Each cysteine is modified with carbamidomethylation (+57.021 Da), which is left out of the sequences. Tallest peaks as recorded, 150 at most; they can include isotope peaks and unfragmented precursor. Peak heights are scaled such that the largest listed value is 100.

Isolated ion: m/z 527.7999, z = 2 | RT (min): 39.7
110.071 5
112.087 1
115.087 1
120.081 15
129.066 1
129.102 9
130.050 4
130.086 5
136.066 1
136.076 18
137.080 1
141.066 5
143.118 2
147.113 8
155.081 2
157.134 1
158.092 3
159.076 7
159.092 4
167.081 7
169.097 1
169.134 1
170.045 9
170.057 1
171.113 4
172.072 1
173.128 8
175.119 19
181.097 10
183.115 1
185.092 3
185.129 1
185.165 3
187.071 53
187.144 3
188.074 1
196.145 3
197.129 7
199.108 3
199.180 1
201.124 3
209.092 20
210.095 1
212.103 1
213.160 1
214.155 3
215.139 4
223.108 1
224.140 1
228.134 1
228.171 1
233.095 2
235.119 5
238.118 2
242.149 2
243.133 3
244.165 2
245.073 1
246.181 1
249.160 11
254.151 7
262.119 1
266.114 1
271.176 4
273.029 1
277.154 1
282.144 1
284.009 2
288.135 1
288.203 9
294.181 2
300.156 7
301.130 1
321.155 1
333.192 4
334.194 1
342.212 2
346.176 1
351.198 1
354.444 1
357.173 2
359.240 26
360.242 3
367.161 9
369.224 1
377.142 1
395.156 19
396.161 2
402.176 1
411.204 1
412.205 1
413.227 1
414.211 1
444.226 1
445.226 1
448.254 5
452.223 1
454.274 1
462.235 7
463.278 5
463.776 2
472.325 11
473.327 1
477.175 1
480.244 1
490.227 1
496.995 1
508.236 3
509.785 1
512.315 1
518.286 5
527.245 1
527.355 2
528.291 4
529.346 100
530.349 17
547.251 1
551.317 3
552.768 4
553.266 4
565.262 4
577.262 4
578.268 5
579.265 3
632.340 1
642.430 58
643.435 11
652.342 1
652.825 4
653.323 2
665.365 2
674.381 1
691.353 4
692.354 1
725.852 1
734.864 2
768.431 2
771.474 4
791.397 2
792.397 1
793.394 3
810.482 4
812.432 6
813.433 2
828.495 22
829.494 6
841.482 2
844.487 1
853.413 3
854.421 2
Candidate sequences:
#1 EPGELGIALR - firm, 99%
PTMs: none
Precursor mass error: +3.2 ppm
Intensity explained: 33%
Source protein: Ephrin-B3 (EFNB3, Q15768)
Location: 289-298
Measured neutral mass: 1053.585 Da
Order not fixed by the main ion series: L5-G6
Identified fragments:
y6: 642.43
y3: 359.24
y8: 828.50
b2-H2O: 209.09
y1: 175.12
b4-H2O: 395.16
y6 isotope: 643.44
y4: 472.33
y2: 288.20
internal GEL: 300.16
y8 isotope: 829.49
y9²⁺: 463.28
y8-H2O: 810.48
b6-H2O: 565.26
y2-NH3: 271.18
y7: 771.47
y3 isotope: 360.24
a2: 199.11
y1-NH3: 158.09
b5-H2O: 508.24
y3-NH3: 342.21
internal GIA: 242.15
b4-H2O isotope: 396.16
y9²⁺ isotope: 463.78
y9-H2O²⁺: 454.27
b2-H2O isotope: 210.10
internal GEL-H2O: 282.14
y4 isotope: 473.33
b3-H2O: 266.11
y5-NH3: 512.32
immonium R-NH3: 112.09

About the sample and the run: The sample derives from Homo sapiens. Fragmentation | HCD.